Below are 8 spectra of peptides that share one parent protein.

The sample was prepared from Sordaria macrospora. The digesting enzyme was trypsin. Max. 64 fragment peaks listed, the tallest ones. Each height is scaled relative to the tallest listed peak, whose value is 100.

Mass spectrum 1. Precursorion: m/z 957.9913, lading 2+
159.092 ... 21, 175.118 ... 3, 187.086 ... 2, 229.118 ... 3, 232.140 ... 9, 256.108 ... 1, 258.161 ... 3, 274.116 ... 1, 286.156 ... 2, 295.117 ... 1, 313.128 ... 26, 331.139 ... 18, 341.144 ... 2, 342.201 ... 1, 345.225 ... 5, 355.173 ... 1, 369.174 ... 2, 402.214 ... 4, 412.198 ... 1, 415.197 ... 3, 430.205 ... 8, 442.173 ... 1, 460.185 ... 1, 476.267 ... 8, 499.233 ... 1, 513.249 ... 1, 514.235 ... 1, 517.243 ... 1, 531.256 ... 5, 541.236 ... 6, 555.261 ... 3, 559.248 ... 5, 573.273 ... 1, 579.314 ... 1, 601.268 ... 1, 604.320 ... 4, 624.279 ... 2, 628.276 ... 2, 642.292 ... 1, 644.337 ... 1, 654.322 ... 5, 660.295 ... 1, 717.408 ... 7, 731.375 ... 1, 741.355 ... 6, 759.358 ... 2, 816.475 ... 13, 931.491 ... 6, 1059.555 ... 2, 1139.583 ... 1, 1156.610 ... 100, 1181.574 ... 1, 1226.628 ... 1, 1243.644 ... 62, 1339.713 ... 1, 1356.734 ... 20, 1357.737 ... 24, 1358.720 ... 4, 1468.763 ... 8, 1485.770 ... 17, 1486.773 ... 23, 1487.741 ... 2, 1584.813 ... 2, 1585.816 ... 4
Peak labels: y(1) (175.118), y(2) (232.140), y(3) (345.225), y(4) (476.267), y(5) (604.320), y(6) (717.408), y(7) (816.475), y(8) (931.491), y(9) (1059.555), y(10) (1156.610), y(11) (1243.644), y(12) (1356.734), y(13) (1485.770), y(14) (1584.813), b(3) (331.139), b(4) (430.205), b(5) (559.248), b(7) (759.358), y(10)-NH3 (1139.583), y(11)-NH3 (1226.628), y(12)-NH3 (1339.713), y(13)-NH3 (1468.763), b(3)-H2O (313.128), b(4)-H2O (412.198), b(5)-H2O (541.236), b(6)-H2O (654.322), b(7)-H2O (741.355), a(4) (402.214), a(5) (531.256), a(7) (731.375), int. VE (229.118), int. SW-H2O (256.108), int. WV-CO (258.161), int. SW (274.116), int. WV (286.156), int. PQD (341.144), int. VEL (342.201), int. WVE (415.197), imm. W (159.092), y(12) 13C (1357.737), y(13) 13C (1486.773)
Putative peptide: GSWVELSPQDVLQMLGR
ID confidence: 0.99
Lower-ranked matches: nothing close

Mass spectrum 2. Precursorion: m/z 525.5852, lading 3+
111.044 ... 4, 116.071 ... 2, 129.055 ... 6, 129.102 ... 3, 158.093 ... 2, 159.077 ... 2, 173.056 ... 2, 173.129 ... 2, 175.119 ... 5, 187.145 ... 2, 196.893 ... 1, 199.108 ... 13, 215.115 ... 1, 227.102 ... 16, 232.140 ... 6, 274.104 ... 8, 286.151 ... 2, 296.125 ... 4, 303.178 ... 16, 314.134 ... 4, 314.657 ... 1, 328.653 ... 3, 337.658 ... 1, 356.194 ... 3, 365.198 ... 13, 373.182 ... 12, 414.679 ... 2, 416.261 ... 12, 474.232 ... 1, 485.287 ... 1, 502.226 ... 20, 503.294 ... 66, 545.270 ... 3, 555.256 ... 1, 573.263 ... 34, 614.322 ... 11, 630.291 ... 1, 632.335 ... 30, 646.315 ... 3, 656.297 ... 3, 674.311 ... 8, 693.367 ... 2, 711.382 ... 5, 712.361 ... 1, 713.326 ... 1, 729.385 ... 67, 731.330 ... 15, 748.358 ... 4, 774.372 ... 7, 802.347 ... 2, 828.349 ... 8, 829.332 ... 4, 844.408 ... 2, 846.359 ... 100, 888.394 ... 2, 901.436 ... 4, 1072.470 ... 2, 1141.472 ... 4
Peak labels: y(1) (175.119), y(2) (232.140), y(3) (303.178), y(4) (416.261), y(5) (503.294), y(6) (632.335), y(7) (729.385), y(7) 2+ (365.198), y(8) (844.408), y(9) (901.436), b(3) (373.182), b(4) (502.226), b(5) (573.263), b(6) (674.311), b(6) 2+ (337.658), b(7) (731.330), b(8) (846.359), y(1)-NH3 (158.093), y(2)-NH3 (215.115), y(3)-NH3 (286.151), y(5)-H2O (485.287), y(6)-H2O (614.322), y(7)-H2O (711.382), y(7)-NH3 (712.361), y(7)-H2O 2+ (356.194), b(5)-H2O (555.256), b(6)-H2O (656.297), b(6)-H2O 2+ (328.653), b(7)-H2O (713.326), b(8)-H2O (828.349), b(8)-NH3 (829.332), b(8)-H2O 2+ (414.679), b(11)-H2O (1141.472), a(4) (474.232), a(5) (545.270), a(6) (646.315), int. TG (159.077), int. GD (173.056), int. PE-CO (199.108), int. PE (227.102), int. TGD (274.104), int. PES-H2O (296.125), int. PES (314.134)
Putative peptide: RTDEATGDPESLAGR
ID confidence: 0.99
Lower-ranked matches: nothing close

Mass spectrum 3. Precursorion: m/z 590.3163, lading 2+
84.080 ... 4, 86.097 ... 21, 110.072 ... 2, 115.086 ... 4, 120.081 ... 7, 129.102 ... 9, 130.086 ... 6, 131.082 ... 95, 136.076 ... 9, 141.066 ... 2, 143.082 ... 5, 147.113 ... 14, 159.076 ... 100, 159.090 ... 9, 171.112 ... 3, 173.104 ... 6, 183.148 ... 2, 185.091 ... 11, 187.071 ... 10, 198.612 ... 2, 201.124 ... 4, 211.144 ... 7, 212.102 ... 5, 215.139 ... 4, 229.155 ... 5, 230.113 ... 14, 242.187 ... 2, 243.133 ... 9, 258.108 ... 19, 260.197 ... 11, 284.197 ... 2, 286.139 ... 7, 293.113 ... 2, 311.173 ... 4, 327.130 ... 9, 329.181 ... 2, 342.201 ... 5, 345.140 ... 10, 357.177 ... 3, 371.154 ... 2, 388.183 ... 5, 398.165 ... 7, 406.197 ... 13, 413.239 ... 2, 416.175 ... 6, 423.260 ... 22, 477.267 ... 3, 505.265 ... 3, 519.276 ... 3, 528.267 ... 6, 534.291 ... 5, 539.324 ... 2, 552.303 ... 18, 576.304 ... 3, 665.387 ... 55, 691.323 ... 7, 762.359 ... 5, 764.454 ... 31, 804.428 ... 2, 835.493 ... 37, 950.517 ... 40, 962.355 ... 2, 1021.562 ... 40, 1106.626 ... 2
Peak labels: y(1) (147.113), y(2) (260.197), y(3) (423.260), y(4) (552.303), y(5) (665.387), y(6) (764.454), y(7) (835.493), y(8) (950.517), y(9) (1021.562), b(2) (159.076), b(3) (230.113), b(4) (345.140), b(5) (416.175), y(1)-H2O (129.102), y(1)-NH3 (130.086), y(2)-H2O (242.187), y(4)-H2O (534.291), b(2)-H2O (141.066), b(3)-H2O (212.102), b(4)-H2O (327.130), b(5)-H2O (398.165), a(2) (131.082), a(5) (388.183), int. AA-CO (115.086), int. AA (143.082), int. AV (171.112), int. AD (187.071), int. LE-CO (215.139), int. LE (243.133), int. AAD (258.108), int. AVL (284.197), int. DAV (286.139), int. EY (293.113), int. VLE (342.201), int. ADAV (357.177), int. LEY (406.197), int. AVLE (413.239), int. VLEY (505.265), imm. K-NH3 (84.080), imm. L/I (86.097), imm. Y (136.076)
Putative peptide: SAADAVLEYLK
ID confidence: 0.99
Lower-ranked matches: nothing close

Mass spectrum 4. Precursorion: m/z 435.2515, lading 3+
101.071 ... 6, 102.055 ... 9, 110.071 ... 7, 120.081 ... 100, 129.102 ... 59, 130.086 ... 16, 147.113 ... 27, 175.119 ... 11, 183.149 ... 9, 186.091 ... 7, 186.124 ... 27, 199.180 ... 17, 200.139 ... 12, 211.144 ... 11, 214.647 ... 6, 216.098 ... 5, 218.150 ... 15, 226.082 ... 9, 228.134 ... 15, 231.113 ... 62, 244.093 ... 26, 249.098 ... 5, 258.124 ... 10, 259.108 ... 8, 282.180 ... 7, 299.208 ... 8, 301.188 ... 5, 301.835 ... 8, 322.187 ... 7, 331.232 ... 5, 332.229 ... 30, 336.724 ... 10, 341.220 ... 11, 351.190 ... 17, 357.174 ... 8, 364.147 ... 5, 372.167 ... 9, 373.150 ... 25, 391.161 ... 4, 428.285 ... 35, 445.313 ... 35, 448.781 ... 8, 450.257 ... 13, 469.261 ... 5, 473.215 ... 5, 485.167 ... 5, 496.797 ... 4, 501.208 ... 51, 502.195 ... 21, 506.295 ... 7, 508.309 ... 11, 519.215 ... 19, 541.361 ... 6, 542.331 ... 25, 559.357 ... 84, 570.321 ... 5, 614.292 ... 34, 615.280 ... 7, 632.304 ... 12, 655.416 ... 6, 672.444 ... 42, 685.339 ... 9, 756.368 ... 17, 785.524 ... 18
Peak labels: y(1) (147.113), y(3) (332.229), y(4) (445.313), y(5) (559.357), y(6) (672.444), y(6) 2+ (336.724), y(7) (785.524), b(4) (519.215), b(5) (632.304), y(1)-H2O (129.102), y(1)-NH3 (130.086), y(4)-NH3 (428.285), y(4)-NH3 2+ (214.647), y(5)-NH3 (542.331), y(6)-NH3 (655.416), y(8)-H2O 2+ (448.781), y(9)-NH3 2+ (506.295), b(2)-H2O (258.124), b(2)-NH3 (259.108), b(3)-H2O (372.167), b(3)-NH3 (373.150), b(4)-H2O (501.208), b(4)-NH3 (502.195), b(5)-H2O (614.292), b(5)-NH3 (615.280), a(1) (101.071), int. GK (186.124), int. IN-CO (200.139), int. NE-CO (216.098), int. NE-H2O (226.082), int. IN (228.134), int. NE (244.093), int. LGK (299.208), int. LIN (341.220), int. NEL (357.174), int. FNE (391.161), imm. E (102.055), imm. F (120.081)
Putative peptide: QFNELINLGKK
ID confidence: 0.99
Lower-ranked matches: nothing close

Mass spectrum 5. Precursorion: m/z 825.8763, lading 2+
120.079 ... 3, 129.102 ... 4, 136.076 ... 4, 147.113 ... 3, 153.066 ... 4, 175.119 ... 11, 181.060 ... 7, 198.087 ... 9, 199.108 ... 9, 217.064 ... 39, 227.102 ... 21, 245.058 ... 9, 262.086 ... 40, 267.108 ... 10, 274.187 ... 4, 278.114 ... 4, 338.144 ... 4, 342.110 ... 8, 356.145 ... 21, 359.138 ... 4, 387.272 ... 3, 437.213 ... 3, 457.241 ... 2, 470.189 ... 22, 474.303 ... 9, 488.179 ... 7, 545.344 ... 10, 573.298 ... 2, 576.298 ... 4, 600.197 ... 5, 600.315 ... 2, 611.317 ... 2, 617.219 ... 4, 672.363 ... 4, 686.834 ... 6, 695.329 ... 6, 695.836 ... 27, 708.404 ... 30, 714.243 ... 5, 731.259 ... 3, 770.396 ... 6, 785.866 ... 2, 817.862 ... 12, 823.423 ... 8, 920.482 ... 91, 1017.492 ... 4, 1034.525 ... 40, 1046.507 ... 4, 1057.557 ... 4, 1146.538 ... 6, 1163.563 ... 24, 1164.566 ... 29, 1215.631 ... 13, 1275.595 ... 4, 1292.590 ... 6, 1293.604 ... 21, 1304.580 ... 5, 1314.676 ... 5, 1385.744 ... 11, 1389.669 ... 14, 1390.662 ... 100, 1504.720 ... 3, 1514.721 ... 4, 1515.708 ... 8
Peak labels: y(1) (175.119), y(2) (274.187), y(3) (387.272), y(4) (474.303), y(5) (545.344), y(6) (708.404), y(7) (823.423), y(8) (920.482), y(9) (1034.525), y(10) (1163.563), y(11) (1292.590), y(12) (1389.669), y(12) 2+ (695.329), b(2) (262.086), b(3) (359.138), b(4) (488.179), b(5) (617.219), b(6) (731.259), y(9)-NH3 (1017.492), y(10)-NH3 (1146.538), y(11)-NH3 (1275.595), y(12)-NH3 2+ (686.834), b(2)-CH4SO (198.087), b(2)-NH3 (245.058), b(3)-NH3 (342.110), b(5)-NH3 (600.197), b(6)-NH3 (714.243), int. PE-CO (199.108), int. PE (227.102), int. PEE (356.145), int. NPEE (470.189), imm. Y (136.076), y(10) 13C (1164.566)
Putative peptide: M[Oxidation]NPEENPDYASLVR
ID confidence: 0.99
Lower-ranked matches: nothing close

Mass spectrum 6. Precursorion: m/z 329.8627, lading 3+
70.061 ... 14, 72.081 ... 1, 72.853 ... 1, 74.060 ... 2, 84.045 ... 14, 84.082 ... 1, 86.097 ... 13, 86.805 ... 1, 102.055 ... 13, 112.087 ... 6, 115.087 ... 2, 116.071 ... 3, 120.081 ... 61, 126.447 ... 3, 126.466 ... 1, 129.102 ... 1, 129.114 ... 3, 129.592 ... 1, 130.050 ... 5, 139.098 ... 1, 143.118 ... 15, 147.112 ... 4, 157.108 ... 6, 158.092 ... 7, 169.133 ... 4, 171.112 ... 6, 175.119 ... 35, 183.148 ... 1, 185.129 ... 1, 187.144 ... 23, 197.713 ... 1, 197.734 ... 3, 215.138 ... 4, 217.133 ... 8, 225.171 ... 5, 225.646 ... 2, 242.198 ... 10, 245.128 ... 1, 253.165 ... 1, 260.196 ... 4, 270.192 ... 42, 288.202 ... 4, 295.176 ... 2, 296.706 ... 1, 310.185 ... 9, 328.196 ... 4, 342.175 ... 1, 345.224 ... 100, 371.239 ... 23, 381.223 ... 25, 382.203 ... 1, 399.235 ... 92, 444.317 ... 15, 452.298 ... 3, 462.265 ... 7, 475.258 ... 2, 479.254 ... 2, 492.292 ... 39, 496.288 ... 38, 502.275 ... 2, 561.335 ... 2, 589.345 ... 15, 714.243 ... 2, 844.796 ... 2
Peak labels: y(1) (175.119), y(2) (288.202), y(3) (345.224), y(4) (492.292), y(5) (589.345), y(5) 2+ (295.176), b(2) (270.192), b(3) (399.235), b(4) (496.288), y(1)-H2O (157.108), y(1)-NH3 (158.092), y(3)-NH3 (328.196), b(2)-NH3 (253.165), b(3)-H2O (381.223), b(6)-NH3 2+ (342.175), a(1) (129.114), a(2) (242.198), a(3) (371.239), int. GI-CO (143.118), int. GI (171.112), int. PF-CO (217.133), int. PF (245.128), imm. E-H2O (84.045), imm. L/I (86.097), imm. E (102.055), imm. R-NH3 (112.087), imm. F (120.081)
Putative peptide: RLEPFGIR
ID confidence: 0.99
Lower-ranked matches: nothing close

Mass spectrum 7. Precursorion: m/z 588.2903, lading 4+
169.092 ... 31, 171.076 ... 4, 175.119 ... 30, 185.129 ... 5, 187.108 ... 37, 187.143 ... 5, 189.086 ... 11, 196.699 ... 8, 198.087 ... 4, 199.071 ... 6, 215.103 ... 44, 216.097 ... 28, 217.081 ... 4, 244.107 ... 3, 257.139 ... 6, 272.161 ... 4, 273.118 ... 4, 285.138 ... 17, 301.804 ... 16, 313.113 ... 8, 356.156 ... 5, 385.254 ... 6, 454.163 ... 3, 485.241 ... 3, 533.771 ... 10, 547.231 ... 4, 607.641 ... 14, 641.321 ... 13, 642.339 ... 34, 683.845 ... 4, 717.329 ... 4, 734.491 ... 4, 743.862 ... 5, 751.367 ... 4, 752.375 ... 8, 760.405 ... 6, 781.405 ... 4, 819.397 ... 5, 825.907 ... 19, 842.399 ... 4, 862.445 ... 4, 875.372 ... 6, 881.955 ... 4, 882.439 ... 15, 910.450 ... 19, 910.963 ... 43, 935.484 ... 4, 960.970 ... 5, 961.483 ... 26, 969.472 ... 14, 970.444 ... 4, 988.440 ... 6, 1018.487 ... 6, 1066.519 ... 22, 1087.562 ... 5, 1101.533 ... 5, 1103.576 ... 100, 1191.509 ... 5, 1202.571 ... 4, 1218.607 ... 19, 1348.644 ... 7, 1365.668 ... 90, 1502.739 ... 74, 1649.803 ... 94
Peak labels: y(1) (175.119), y(3) (385.254), y(5) (642.339), y(9) (1103.576), y(10) (1218.607), y(11) (1365.668), y(12) (1502.739), y(13) (1649.803), y(14) 2+ (881.955), y(15) 2+ (910.450), y(16) 2+ (960.970), b(2) (215.103), y(6)-NH3 (781.405), y(11)-NH3 (1348.644), a(2) (187.108), int. DT-CO (189.086), int. TN-H2O (198.087), int. DT-H2O (199.071), int. TN (216.097), int. DT (217.081), int. TGL (272.161), int. NTG (273.118), int. FHFD (547.231)
Putative peptide: VDTNTGLFHFDGTFRPC[Carbamidomethyl]PLR
ID confidence: 0.99
Lower-ranked matches: nothing close

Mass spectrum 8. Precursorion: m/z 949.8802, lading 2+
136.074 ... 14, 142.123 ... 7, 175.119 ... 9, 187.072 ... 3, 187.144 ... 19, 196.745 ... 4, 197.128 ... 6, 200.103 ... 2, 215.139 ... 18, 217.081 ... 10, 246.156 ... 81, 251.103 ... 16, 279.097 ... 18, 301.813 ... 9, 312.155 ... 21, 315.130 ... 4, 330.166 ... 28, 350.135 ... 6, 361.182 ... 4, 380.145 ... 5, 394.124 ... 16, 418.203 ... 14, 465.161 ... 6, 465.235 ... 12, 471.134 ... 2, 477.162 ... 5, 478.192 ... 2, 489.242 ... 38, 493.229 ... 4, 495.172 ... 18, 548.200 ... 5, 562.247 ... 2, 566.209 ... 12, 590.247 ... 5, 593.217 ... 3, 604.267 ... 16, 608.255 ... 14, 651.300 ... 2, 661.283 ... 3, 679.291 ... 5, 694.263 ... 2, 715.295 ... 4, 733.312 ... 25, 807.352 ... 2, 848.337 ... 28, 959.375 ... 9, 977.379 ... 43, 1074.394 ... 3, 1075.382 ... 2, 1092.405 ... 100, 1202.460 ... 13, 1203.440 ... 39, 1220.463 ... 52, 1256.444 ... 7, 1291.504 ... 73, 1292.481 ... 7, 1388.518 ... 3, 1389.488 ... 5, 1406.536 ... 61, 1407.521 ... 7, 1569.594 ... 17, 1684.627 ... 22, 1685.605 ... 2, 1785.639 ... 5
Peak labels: y(1) (175.119), y(2) (246.156), y(3) (361.182), y(4) (418.203), y(5) (489.242), y(6) (604.267), y(7) (733.312), y(8) (848.337), y(9) (977.379), y(10) (1092.405), y(11) (1220.463), y(12) (1291.504), y(13) (1406.536), y(14) (1569.594), y(15) (1684.627), b(2) (215.139), b(3) (330.166), b(4) (493.229), b(5) (608.255), b(6) (679.291), b(7) (807.352), y(7)-H2O (715.295), y(9)-H2O (959.375), y(10)-H2O (1074.394), y(10)-NH3 (1075.382), y(11)-H2O (1202.460), y(11)-NH3 (1203.440), y(13)-H2O (1388.518), b(2)-H2O (197.128), b(3)-H2O (312.155), b(5)-H2O (590.247), b(6)-H2O (661.283), a(2) (187.144), a(4) (465.235), a(6) (651.300), int. DA (187.072), int. AQ (200.103), int. TD (217.081), int. DY-CO (251.103), int. DY (279.097), int. DAQ (315.130), int. YDA (350.135), int. TDY (380.145), int. DYD (394.124), int. DYDA (465.161), int. YDAQ (478.192), int. TDYD (495.172), imm. Y (136.074)
Putative peptide: ITDYDAQDEDEDAGDAR
ID confidence: 0.99
Lower-ranked matches: nothing close

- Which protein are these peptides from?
  RNA helicase (SMACR_04342, A0A8S9A3V3).